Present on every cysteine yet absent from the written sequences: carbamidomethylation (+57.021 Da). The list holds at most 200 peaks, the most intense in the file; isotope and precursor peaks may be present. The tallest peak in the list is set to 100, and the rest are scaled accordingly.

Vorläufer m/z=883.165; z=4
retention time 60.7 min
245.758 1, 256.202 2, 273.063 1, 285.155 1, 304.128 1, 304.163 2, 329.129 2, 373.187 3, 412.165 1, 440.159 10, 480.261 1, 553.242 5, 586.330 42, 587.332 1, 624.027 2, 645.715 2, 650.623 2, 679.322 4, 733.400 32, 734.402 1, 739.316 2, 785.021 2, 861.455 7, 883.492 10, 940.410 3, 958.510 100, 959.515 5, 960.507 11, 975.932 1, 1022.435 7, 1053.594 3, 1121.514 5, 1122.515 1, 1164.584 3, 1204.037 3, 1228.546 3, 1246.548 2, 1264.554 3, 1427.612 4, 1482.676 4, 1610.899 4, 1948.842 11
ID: (ac)-MEHIGEHSTSIYHDTVSIGGGSSFPQFPSQVR
Match confidence: fairly high
Elemental formula: C154H229N43O51S
Theoretical neutral mass: 3528.6368 Da
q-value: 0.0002
Protein's organism: Schistosoma mansoni
Precursor neutral mass: 3528.631 Da
Residues the ladder does not order: M1-H3, G5-E6, H7-I11, H13-V16, S17-F24, P28-R32
Fragment ions:
  586.330 y5+
  733.400 y6+
  861.455 y7+
  958.510 y8+
  440.159 b3+
  553.242 b4+
  739.316 b6+
  1264.554 b11+
  1427.612 b12+
  940.410 b16++
  285.155 y5-NH3++
  1246.548 b11-H2O+
  1948.842 b17-H2O+
  1204.037 b23-H2O++
  412.165 a3+
  373.187 internal-FPQ
  587.332 y5+ iso1
  734.402 y6+ iso1
  959.515 y8+ iso1

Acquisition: Sample origin: Schistosoma mansoni. Recorded for this sample: material: esophageal fragment; time: adult, 45 days after mouse infection. Peptides were produced with trypsin as the protease.